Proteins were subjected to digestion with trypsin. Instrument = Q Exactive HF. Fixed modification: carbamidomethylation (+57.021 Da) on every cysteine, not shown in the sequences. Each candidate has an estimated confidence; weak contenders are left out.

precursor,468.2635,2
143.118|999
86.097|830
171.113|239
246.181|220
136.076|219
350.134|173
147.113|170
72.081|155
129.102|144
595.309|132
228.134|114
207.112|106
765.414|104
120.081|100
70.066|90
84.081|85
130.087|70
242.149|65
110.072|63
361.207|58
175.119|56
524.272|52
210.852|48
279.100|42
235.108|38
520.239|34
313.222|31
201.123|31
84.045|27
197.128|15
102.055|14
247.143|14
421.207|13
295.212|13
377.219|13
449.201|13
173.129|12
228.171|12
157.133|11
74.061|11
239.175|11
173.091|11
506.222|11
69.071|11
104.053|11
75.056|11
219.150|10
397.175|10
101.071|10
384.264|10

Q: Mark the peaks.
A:
| m/z | ion |
|---|---|
| 72.081 | imm V |
| 84.081 | imm K-NH3 |
| 86.097 | imm L/I |
| 129.102 | y1-H2O |
| 130.087 | y1-NH3 |
| 136.076 | imm Y |
| 143.118 | a2 |
| 147.113 | y1 |
| 171.113 | b2 |
| 207.112 | internal AY-CO |
| 228.134 | b3 |
| 228.171 | y2-H2O |
| 235.108 | internal AY |
| 242.149 | internal GIA |
| 246.181 | y2 |
| 279.100 | internal YD |
| 350.134 | internal AYD |
| 361.207 | y3 |
| 449.201 | internal AYDV |
| 524.272 | y4 |
| 595.309 | y5 |
| 765.414 | y7 |

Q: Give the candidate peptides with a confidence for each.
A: {"GLGIAYDVK": "99%"}

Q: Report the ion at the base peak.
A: The m/z 143.118 peak is a2, meaning the first 2 residues (GL), charge 1+, minus CO.

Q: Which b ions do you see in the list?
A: b2 and b3.

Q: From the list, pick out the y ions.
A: y1, y2, y3, y4, y5 and y7.